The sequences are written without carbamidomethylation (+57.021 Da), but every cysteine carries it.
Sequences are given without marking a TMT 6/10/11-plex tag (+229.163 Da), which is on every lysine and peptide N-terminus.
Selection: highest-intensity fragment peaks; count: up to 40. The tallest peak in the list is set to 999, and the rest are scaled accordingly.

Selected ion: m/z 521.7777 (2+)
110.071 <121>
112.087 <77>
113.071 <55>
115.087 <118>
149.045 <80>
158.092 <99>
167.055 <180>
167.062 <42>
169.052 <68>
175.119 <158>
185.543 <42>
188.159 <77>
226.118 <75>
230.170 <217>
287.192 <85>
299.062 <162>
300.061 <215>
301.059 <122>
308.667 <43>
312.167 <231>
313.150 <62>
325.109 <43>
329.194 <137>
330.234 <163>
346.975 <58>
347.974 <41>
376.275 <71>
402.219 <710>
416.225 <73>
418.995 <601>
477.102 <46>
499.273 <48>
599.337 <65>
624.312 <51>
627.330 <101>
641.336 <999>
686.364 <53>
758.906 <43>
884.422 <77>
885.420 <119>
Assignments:
641.336,y6
402.219,b2
312.167,y3-17
230.170,whole tag
175.119,y1
329.194,y3
627.330,b4
158.092,y1-17
287.192,b1
112.087,imm(R-17)
226.118,PQ internal
416.225,y4
599.337,a4
313.150,PQS internal
624.312,y6-17
499.273,b3
Likeliest peptide: GDPQSPGR
Estimated confidence: confident, 99%
Modified residues: only the fixed ones; Precursor mass error: +0.2 ppm; Cleavages seen: 6 of 7; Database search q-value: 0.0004; Species: Homo sapiens; Neutral mass: 1041.541 Da; Residues the ladder does not order: P6-G7

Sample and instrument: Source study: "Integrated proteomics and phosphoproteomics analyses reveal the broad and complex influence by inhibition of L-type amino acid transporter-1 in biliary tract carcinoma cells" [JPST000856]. Organism: Homo sapiens. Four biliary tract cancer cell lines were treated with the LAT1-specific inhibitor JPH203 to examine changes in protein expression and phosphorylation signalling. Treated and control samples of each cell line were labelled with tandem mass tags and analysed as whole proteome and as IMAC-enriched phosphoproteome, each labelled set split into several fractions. Sample details: strain: KKU-213; material: biliary tract cancer cells; extract: whole proteome. Digestion was done with trypsin. The mass spectrometer used for acquisition was Q Exactive.